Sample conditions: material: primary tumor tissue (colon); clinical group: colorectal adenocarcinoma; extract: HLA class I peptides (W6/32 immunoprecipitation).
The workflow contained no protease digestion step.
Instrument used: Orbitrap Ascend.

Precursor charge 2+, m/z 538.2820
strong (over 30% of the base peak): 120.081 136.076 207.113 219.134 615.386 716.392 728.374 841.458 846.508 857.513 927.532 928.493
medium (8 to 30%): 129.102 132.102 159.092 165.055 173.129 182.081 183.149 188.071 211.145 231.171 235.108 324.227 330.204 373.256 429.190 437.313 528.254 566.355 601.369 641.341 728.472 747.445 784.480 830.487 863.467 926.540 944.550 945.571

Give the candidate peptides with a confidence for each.
FSLSIVHSW, probability 99%

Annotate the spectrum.
429.190  y3
528.254  y4
641.341  y5
728.374  y6
841.458  y7
928.493  y8
235.108  b2
207.113  a2
120.081  F immonium
159.092  W immonium
Likely interfering peptide: KYPLLLESI (2+, m/z 538.32): y1 132.102, y2 219.134, b5 615.386, b6 728.472, y7 784.480, b7 857.513, b8 944.550